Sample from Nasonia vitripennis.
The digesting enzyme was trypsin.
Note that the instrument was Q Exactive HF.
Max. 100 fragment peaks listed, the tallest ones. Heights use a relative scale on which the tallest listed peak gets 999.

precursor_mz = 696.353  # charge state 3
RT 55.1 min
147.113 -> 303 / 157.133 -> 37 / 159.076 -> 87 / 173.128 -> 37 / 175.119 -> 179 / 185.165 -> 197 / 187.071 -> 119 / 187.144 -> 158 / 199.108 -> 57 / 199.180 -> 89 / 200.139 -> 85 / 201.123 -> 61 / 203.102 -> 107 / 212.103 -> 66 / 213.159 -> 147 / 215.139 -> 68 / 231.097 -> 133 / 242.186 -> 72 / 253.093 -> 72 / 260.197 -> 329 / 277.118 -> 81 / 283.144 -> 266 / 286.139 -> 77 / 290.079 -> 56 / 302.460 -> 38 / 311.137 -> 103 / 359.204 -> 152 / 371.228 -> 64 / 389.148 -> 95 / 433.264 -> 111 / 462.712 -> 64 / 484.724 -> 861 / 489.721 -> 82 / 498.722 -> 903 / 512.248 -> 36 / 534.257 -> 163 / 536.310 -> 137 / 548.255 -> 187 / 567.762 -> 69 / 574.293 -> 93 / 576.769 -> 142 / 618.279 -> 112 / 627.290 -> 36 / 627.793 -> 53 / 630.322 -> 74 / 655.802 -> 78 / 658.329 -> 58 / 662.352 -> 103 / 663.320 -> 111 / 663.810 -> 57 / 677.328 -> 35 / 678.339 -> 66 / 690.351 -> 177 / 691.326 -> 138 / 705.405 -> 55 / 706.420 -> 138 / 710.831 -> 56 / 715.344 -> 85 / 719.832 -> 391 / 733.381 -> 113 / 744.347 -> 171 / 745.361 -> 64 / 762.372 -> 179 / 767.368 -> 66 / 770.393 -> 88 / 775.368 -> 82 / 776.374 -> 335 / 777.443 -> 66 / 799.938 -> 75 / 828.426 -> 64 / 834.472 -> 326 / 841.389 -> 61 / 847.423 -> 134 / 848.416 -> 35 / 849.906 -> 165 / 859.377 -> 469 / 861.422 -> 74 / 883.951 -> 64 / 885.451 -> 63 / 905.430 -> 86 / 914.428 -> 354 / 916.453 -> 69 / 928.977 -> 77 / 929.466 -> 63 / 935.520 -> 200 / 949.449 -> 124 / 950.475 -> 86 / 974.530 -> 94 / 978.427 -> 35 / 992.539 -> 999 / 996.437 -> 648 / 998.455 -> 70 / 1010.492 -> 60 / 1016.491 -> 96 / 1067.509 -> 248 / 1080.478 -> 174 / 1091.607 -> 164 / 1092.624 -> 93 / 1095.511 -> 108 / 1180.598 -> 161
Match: TEELRDDHVGTGAGLFEIK
Conf.: 99%
Mods: none
Theoretical neutral mass: 2086.0331 Da
Cleavages seen: 14 of 18
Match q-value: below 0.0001
Organism: Nasonia vitripennis
Measured neutral mass: 2086.037 Da
Order not shown by the fragments: T1-E2, E3-D6
Ion assignments: 147.113 y1, 159.076 int GT, 203.102 a2, 231.097 b2, 242.186 y2-H2O, 253.093 int DH, 260.197 y2, 277.118 int FE, 371.228 y3-H2O, 489.721 b8-H2O++, 498.722 b8++, 536.310 y4, 548.255 b9++, 567.762 b10-H2O++, 576.769 b10++, 618.279 b11-H2O++, 627.290 b11++, 627.793 b11++ 13C, 655.802 b12++, 690.351 parent-H2O+++, 691.326 b13++, 706.420 y6, 710.831 b14-H2O++, 719.832 b14++, 744.347 b6, 767.368 b15-H2O++, 776.374 b15++, 777.443 y7, 834.472 y8, 841.389 b16-NH3++, 849.906 b16++, 859.377 b7, 905.430 b17-H2O++, 914.428 b17++, 928.977 y17++, 935.520 y9, 974.530 y10-H2O, 978.427 b8-H2O, 992.539 y10, 996.437 b8, 1091.607 y11, 1095.511 b9
Probably co-isolated: VILGYNASGTELR [z=2] - 175.119 y1, 213.159 b2, 733.381 y7, 847.423 y8, 1010.492 y9, 1067.509 y10, 1180.598 y11